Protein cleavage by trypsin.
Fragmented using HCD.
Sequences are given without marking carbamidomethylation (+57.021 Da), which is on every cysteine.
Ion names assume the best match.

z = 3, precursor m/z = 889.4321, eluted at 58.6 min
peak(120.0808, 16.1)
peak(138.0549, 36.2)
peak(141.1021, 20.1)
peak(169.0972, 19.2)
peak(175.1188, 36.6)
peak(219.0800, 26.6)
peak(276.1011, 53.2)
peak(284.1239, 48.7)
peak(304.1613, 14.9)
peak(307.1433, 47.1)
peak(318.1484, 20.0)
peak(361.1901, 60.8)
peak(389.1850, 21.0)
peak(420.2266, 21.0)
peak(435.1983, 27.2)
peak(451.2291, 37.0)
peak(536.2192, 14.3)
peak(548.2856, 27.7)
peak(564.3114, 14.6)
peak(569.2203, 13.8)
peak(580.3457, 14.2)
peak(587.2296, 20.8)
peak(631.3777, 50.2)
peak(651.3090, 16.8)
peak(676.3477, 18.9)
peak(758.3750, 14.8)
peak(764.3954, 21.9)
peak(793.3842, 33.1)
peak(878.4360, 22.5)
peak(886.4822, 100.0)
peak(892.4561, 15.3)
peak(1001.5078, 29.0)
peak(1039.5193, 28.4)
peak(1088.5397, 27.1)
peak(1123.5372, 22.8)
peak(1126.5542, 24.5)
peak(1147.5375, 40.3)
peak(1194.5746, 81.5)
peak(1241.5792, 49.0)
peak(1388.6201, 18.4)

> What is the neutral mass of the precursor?
With 1.00728 as the proton mass, (m/z − 1.00728) × 3 = 2665.274 Da.

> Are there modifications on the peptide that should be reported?
Yes. The peptide carries the following: carbamylation on the N-terminus.

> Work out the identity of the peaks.
y2 (307.1433), y3 (420.2266), y4 (548.2856), y5 (676.3477), y7 (886.4822), y8 (1001.5078), y9 (1088.5397), b5 (651.3090), b6 (764.3954), b7 (878.4360), b10 (1123.5372), b11 (1194.5746), internal PAD (284.1239), internal PLQQI (580.3457), internal PADTSD (587.2296)

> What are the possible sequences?
[+43.0058]-DIIEHLNTSGAPADTSDPLQQICK, very high, 99%

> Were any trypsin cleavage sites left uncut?
Missed cleavages: none.

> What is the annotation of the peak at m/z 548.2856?
The peak at m/z 548.2856 is assigned to y4, which represents the last 4 residues (QICK), charge 1+.

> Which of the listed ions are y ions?
y2, y3, y4, y5, y7, y8 and y9.

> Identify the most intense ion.
m/z 886.4822 is due to y7, that is, the last 7 residues (PLQQICK), charge 1+.